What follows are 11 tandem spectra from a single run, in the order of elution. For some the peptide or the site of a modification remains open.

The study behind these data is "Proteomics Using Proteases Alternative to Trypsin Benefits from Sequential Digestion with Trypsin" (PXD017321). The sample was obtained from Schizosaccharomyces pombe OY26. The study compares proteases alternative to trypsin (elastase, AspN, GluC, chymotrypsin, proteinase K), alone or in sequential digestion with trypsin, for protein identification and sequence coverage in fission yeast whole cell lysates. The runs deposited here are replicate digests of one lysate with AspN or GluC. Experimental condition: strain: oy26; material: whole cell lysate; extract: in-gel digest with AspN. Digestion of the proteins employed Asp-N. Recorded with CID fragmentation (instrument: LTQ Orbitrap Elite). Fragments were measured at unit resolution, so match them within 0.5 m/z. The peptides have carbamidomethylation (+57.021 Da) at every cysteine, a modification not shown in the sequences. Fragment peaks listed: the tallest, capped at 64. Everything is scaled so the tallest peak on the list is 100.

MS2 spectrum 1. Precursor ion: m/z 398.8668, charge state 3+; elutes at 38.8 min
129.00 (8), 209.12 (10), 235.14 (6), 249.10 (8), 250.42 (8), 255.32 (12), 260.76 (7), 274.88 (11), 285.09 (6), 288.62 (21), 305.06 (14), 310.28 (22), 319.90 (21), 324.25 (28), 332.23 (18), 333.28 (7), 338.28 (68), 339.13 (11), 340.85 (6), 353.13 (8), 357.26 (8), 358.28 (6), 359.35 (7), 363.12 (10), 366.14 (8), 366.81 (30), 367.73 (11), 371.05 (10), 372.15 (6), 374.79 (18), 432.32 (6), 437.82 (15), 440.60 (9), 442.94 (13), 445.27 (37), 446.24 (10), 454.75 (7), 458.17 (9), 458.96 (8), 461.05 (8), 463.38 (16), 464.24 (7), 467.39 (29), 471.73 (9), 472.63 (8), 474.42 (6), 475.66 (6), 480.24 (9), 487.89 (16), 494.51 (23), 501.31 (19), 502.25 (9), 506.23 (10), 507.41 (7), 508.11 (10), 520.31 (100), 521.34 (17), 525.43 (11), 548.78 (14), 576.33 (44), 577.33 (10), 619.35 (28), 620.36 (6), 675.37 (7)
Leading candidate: HHGIMVGMGQK [confident, 99%]
Modified residues: none
Calculated mass: 1193.5798 Da
Bonds covered: 4 of 10
Specificity: one end was not made by the enzyme
Fragment ions:
  260.76 y(5)^2
  288.62 b(5)^2 or b(8)^3
  310.28 y(6)^2
  332.23 y(3) or b(3)
  338.28 b(6)^2
  366.81 b(7)^2
  445.27 b(4)
  463.38 y(4)
  520.31 y(5)
  521.34 y(5) iso1
  576.33 b(5)
  577.33 b(5) iso1
  619.35 y(6)
  620.36 y(6) iso1
  675.37 b(6)

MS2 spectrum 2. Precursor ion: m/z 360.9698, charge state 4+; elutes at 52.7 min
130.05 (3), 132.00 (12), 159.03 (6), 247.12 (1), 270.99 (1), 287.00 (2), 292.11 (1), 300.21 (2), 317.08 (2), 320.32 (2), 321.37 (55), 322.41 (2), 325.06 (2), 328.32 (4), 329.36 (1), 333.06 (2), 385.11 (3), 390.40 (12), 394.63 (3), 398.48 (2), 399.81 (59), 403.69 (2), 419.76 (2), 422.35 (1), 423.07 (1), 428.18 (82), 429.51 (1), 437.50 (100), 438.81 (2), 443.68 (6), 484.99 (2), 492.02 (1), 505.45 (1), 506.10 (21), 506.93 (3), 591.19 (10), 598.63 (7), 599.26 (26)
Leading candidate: LKRVAAPHHWLL [confident, 99%]
Modified residues: none
Calculated mass: 1439.8514 Da
Bonds covered: 4 of 11
Specificity: one end was not made by the enzyme
Fragment ions:
  132.00 y(1)
  159.03 imm(W)
  320.32 b(6)^2
  399.81 b(10)^3
  437.50 b(8)^2 or y(7)^2
  506.10 b(9)^2
  599.26 b(10)^2

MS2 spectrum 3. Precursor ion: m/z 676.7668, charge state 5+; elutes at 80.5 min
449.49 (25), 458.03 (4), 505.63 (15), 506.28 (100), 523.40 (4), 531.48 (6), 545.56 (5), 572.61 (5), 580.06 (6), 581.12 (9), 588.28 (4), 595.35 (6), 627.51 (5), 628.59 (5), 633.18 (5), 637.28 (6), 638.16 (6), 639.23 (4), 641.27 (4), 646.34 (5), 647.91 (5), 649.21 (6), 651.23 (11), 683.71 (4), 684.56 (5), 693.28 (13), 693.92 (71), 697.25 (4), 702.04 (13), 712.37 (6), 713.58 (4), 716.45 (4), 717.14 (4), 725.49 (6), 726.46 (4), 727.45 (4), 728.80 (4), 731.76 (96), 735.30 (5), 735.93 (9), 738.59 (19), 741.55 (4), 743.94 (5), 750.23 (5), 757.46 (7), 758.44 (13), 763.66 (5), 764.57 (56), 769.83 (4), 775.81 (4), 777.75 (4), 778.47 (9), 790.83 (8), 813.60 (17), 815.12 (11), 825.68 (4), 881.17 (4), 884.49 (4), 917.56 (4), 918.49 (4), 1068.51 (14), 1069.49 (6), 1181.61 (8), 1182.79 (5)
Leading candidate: DGVNSKKNVFVIGATNRPDQIDPALMRPGRL via the M+1 peak [unlikely, 30%]
Fragment ions:
  506.28 y(9)^2
  764.57 y(21)^3

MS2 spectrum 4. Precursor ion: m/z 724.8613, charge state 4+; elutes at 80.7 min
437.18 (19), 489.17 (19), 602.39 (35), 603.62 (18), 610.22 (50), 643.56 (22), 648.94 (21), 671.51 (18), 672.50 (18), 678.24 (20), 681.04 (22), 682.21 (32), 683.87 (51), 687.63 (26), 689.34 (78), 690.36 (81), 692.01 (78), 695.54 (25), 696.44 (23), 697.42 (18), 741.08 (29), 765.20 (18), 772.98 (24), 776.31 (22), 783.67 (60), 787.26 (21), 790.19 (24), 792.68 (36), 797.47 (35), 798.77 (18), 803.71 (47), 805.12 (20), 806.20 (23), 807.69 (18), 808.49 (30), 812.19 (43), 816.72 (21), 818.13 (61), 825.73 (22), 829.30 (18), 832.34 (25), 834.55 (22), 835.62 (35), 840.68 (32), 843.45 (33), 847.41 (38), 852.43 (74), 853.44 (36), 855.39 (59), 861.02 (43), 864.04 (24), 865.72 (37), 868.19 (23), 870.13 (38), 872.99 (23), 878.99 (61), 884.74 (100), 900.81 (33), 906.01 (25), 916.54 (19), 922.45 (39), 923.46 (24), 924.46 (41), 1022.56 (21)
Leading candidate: DEAETSRIQAKNHLESYAYSLRNSL via the M+1 peak [confident, 98%]
Modified residues: none
Calculated mass: 2894.4159 Da
Bonds covered: 9 of 24
Fragment ions:
  489.17 y(4)
  602.39 y(5)
  672.50 b(12)^2
  682.21 b(18)^3
  689.34 y(6)
  741.08 b(13)^2
  797.47 b(14)^2
  852.43 y(7)
  853.44 y(7) iso1
  861.02 y(22)^3
  884.74 y(23)^3
  1022.56 b(18)^2

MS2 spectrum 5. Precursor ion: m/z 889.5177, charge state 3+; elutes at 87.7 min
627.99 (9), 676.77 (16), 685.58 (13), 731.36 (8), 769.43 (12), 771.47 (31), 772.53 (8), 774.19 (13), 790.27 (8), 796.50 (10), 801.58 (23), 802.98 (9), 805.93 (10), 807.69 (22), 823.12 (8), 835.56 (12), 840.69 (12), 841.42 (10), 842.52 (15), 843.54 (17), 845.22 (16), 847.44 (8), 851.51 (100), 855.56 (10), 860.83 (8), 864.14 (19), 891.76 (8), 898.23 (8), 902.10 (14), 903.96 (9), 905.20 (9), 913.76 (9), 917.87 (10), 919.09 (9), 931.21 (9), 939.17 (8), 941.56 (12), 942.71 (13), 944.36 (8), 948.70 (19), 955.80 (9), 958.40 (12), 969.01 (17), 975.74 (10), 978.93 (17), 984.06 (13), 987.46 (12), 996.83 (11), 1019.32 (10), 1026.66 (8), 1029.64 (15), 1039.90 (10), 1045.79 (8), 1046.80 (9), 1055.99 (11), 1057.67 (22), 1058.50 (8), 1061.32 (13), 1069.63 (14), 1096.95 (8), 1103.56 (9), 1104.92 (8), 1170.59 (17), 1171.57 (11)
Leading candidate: DMRQTVAVGVIKAVEKVAPGAAKVTK [probable, 90%]
Modified residues: none
Calculated mass: 2665.5313 Da
Bonds covered: 9 of 25
Specificity: one end was not made by the enzyme
Fragment ions:
  731.36 b(6)
  771.47 y(8)
  772.53 y(8) iso1
  842.52 y(9)
  851.51 y(25)^3
  941.56 y(10)
  948.70 b(18)^2
  958.40 b(9)
  1061.32 b(21)^2
  1069.63 y(11)
  1170.59 b(11)
  1171.57 b(11) iso1

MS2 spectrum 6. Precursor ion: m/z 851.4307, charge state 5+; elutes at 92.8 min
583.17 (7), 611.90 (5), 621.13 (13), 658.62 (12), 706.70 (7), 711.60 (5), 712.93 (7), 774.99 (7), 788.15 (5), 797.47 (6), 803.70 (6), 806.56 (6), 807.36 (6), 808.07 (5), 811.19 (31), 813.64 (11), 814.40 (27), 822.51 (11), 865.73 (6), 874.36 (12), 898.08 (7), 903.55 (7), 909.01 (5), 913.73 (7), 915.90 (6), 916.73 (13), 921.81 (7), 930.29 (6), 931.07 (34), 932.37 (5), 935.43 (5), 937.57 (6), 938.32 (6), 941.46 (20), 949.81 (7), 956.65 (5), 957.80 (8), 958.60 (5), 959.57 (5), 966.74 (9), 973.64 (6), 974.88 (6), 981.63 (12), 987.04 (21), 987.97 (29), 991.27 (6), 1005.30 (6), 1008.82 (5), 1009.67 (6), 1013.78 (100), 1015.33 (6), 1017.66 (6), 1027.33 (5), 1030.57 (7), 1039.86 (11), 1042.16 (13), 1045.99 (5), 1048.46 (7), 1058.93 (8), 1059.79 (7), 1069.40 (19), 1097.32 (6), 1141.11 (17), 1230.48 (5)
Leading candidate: DAVKSGKFGNLFRPDNIIYGQSGAGNIWAKGHYTEGAELA via the M+1 peak [likely, 80%]
Fragment ions:
  822.51 b(23)^3
  874.36 y(25)^3 or b(16)^2
  966.74 y(19)^2
  987.04 b(18)^2
  1069.40 b(30)^3

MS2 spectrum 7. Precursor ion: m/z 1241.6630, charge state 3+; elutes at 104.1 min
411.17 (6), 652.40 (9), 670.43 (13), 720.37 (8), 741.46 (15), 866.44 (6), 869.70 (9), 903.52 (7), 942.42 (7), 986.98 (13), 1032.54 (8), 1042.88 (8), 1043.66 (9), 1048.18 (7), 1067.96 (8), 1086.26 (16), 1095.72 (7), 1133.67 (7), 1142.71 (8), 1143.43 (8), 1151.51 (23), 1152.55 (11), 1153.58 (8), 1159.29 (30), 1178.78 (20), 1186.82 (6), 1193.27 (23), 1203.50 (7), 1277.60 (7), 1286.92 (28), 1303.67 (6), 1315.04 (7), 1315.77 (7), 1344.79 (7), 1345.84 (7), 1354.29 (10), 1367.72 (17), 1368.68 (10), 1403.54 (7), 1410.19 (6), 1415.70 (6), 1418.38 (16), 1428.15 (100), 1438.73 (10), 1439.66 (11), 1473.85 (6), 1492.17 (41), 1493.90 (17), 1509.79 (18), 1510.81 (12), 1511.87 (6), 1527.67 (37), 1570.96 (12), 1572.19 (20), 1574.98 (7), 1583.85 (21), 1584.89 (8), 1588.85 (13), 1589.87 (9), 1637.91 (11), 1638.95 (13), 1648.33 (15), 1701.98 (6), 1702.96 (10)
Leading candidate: DLTVKLAKPTN(deam)YEDIKAAIKAASEGPMKGVLGYTE [possible, 50%]; DLTVKLAKPTNYEDIKAAIKAASEGPMKGVLGYTE via the M+1 peak [unlikely, 15%]
Fragment ions, taking the likeliest candidate:
  411.17 b(4)-H2O
  652.40 b(6)-H2O
  670.43 b(6)
  720.37 y(7)-H2O
  741.46 b(7)
  866.44 y(8)
  869.70 b(8)
  986.98 b(18)^2
  1043.66 b(19)^2
  1133.67 y(11)-H2O
  1143.43 b(21)^2
  1151.51 y(11)
  1152.55 y(11) iso1
  1159.29 b(33)^3
  1178.78 b(22)^2
  1203.50 y(34)^3
  1286.92 b(24)^2
  1345.84 b(12)
  1367.72 y(13)
  1368.68 y(13) iso1
  1428.15 y(27)^2
  1438.73 y(14)
  1439.66 y(14) iso1
  1492.17 y(28)^2
  1509.79 y(15)
  1510.81 y(15) iso1
  1527.67 y(29)^2
  1574.98 y(30)-H2O^2
  1583.85 y(30)^2
  1637.91 y(16)
  1638.95 y(31)-H2O^2
  1702.96 b(15)

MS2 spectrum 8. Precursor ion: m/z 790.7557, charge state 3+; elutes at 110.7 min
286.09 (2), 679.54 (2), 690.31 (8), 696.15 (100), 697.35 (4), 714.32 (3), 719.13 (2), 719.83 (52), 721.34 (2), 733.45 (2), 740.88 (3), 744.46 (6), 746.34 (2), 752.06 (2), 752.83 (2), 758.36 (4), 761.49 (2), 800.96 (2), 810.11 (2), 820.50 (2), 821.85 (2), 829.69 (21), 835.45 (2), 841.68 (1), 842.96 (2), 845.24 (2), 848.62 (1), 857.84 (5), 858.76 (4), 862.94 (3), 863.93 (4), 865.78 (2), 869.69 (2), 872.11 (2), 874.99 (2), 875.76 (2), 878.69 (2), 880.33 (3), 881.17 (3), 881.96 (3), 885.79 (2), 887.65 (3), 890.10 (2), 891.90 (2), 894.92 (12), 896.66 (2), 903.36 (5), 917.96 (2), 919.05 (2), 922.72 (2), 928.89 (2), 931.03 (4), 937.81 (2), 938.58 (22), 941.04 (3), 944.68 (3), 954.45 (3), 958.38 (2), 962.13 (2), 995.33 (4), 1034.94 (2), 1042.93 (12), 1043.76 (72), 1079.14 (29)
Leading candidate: DVAPLSMGIETAGGVMTPLIKRN [probable, 90%]
Modified residues: none
Calculated mass: 2369.2447 Da
Bonds covered: 5 of 22
Specificity: one end was not made by the enzyme
Fragment ions:
  679.54 y(13)^2
  696.15 y(20)^3
  714.32 b(7)
  719.83 y(21)^3
  894.92 y(17)^2
  1042.93 y(20)^2

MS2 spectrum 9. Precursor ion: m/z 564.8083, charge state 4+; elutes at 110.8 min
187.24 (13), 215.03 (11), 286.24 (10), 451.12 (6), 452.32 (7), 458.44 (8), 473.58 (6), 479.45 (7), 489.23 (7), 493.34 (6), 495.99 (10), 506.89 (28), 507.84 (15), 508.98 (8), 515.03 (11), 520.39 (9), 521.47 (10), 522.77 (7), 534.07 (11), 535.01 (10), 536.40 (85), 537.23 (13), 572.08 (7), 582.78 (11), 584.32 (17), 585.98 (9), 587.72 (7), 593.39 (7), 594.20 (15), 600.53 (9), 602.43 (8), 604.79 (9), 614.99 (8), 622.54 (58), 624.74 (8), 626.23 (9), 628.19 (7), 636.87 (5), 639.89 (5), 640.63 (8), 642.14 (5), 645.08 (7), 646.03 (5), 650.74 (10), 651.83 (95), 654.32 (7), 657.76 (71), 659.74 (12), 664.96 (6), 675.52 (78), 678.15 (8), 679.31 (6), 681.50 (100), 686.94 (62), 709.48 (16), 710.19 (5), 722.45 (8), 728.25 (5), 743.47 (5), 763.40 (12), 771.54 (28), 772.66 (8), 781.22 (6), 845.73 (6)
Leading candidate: DVAPLSMGIETAGGVMTPLIKR [confident, 99%]
Modified residues: none
Calculated mass: 2255.2018 Da
Bonds covered: 9 of 21
Specificity: one end was not made by the enzyme
Fragment ions:
  187.24 a(2)
  215.03 b(2)
  286.24 b(3) or y(2)-NH3
  458.44 y(13)^3
  536.40 y(10)^2
  572.08 y(11)^2
  584.32 b(12)-H2O^2
  593.39 b(12)^2
  622.54 y(12)^2
  626.23 y(5)
  650.74 b(14)^2
  657.76 y(19)^3
  681.50 y(20)^3
  686.94 y(13)^2
  709.48 y(6)-H2O
  771.54 b(8)
  772.66 b(8) iso1

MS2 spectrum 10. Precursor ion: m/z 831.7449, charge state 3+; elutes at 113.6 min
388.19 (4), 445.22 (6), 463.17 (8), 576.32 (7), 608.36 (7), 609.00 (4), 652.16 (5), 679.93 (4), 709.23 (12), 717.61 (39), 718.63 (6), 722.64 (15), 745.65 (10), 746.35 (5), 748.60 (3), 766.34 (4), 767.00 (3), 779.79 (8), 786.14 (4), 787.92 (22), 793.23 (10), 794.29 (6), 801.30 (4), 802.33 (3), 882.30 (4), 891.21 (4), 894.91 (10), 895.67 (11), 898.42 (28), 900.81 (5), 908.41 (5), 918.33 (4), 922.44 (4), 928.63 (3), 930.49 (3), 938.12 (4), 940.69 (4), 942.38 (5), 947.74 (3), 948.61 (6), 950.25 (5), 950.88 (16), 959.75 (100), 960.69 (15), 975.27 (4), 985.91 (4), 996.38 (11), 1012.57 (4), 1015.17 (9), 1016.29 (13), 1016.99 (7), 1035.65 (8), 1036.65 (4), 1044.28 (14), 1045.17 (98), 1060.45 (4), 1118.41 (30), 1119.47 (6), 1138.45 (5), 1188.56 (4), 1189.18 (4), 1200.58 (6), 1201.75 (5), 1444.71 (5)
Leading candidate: (ac)-DTFGIEEGLMTTVHATTATQKTV [likely, 75%]
Fragment ions:
  388.19 b(3)-H2O
  445.22 b(4)-H2O
  463.17 b(4)
  679.93 y(13)^2
  745.65 y(14)^2
  748.60 y(7)
  779.79 y(22)^3
  894.91 y(17)^2
  959.75 y(18)^2 or b(18)^2
  1016.29 y(19)^2
  1044.28 y(20)^2
  1118.41 y(21)^2
  1188.56 b(22)^2

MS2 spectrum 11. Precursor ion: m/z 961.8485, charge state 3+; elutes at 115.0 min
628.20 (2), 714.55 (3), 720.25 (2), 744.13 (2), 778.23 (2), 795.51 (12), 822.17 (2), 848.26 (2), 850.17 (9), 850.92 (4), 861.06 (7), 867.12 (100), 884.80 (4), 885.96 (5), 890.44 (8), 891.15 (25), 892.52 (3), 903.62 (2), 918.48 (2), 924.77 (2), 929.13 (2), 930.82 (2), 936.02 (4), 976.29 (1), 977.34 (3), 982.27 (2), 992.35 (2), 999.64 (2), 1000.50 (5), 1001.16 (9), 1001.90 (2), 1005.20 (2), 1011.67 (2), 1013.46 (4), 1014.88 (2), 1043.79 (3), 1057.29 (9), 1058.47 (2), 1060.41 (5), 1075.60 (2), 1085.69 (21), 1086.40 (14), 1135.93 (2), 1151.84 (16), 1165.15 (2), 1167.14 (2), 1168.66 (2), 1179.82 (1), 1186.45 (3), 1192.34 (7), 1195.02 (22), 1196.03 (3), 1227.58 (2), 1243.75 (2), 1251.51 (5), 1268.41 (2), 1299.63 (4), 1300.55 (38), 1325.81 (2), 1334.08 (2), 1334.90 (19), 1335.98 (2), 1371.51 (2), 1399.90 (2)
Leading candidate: DVAPLSMGIETAGGVMTPLIKRNTTIPT [confident, 99%]
Modified residues: none
Calculated mass: 2882.5246 Da
Bonds covered: 8 of 27
Specificity: one end was not made by the enzyme
Fragment ions:
  714.55 b(7)
  850.17 y(16)^2
  867.12 y(25)^3
  936.02 y(18)^2
  1013.46 b(10)
  1043.79 y(9)
  1057.29 y(20)^2
  1085.69 y(21)^2
  1195.02 y(23)^2
  1251.51 y(24)^2